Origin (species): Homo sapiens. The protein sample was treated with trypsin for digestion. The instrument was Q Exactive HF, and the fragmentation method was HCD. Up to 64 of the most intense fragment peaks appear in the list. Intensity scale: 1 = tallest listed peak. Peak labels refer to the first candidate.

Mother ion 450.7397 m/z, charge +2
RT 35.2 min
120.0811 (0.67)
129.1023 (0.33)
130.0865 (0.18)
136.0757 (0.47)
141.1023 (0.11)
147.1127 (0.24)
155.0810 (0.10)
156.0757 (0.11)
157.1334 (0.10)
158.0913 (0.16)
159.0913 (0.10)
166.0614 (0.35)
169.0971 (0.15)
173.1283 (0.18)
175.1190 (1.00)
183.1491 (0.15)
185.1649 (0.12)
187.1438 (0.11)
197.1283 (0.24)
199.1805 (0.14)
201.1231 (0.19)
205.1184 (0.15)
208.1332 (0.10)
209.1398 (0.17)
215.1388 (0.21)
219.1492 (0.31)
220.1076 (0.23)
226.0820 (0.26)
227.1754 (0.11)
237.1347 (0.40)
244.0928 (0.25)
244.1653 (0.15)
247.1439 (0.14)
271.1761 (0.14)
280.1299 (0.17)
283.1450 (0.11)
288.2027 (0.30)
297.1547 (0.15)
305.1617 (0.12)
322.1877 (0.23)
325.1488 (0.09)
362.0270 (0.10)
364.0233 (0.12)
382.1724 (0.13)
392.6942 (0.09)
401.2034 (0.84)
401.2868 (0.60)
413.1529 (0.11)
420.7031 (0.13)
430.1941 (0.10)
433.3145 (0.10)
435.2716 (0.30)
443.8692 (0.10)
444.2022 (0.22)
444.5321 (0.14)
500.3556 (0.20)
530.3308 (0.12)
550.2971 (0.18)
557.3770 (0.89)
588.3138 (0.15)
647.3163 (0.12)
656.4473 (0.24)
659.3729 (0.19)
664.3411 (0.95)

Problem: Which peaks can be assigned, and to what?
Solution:
| m/z | ion |
|---|---|
| 175.1190 | y1 |
| 664.3411 | y5 |
| 401.2034 | y6^2 |
| 120.0811 | Imm-F |
| 237.1347 | b2 |
| 435.2716 | y3 |
| 322.1877 | y2 |
| 550.2971 | y4 |
| 209.1398 | a2 |
| 158.0913 | y1-NH3 |
| 305.1617 | y2-NH3 |
| 647.3163 | y5-NH3 |
| 392.6942 | y6-NH3^2 |

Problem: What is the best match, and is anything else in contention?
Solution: VHNDIFR
Confidence in the match: 99%

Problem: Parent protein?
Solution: Ras GTPase-activating protein-binding protein 1 (G3BP1, Q13283), residues 126 to 132.